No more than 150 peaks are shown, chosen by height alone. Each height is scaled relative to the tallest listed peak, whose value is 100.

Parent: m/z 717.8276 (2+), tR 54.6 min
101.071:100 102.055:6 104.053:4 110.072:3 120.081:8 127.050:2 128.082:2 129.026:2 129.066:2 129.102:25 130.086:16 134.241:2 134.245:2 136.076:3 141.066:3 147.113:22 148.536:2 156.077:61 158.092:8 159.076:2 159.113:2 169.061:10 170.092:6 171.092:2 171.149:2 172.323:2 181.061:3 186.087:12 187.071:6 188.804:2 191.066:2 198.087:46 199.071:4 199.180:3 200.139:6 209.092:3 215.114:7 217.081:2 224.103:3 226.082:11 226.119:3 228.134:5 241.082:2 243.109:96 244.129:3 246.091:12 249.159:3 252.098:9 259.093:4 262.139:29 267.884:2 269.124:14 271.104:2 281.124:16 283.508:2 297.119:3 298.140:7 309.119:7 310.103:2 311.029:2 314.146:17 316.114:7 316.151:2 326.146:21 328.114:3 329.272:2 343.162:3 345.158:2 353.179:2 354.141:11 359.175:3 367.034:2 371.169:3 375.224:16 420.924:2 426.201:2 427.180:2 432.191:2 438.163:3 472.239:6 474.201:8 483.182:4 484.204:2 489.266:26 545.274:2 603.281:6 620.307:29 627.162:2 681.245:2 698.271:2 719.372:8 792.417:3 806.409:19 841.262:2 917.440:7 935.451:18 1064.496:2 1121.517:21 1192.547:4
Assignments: 101.07 (a1), 102.06 (Imm-E), 104.05 (Imm-M), 129.07 (b1), 129.10 (y1-H2O), 130.09 (y1-NH3), 147.11 (y1), 158.09 (int(NA-CO)), 159.08 (int(GE-CO)), 169.06 (int(GE-H2O)), 186.09 (int(NA)), 187.07 (int(GE)), 199.07 (int(ES-H2O)), 200.14 (int(NL-CO)), 215.11 (a2), 217.08 (int(ES)), 226.08 (b2-NH3), 228.13 (int(NL)), 241.08 (int(EE-H2O)), 243.11 (b2), 244.13 (y2-H2O), 246.09 (int(MN)), 259.09 (int(EE)), 262.14 (y2), 297.12 (b3-NH3), 298.14 (int(ESV-H2O)), 314.15 (b3), 316.11 (int(GEE)), 316.15 (int(ESV)), 343.16 (int(NLD)), 345.16 (int(VMN)), 354.14 (b4-NH3), 359.18 (int(MNL)), 371.17 (b4), 375.22 (y3), 432.19 (int(SVMN)), 472.24 (y4-NH3), 474.20 (int(MNLD)), 483.18 (b5-NH3), 489.27 (y4), 603.28 (y5-NH3), 620.31 (y5), 698.27 (b7-H2O), 806.41 (y7), 917.44 (y8-H2O), 935.45 (y8), 1064.50 (y9), 1121.52 (y10), 1192.55 (y11)
Candidates:
* [+57.0215]-ANAGEESVMNLDK 0.75

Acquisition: Sample species: Mus musculus. Experimental condition: fraction: SAX fraction pH 11. Cleavage enzyme: trypsin. Fragmentation = HCD.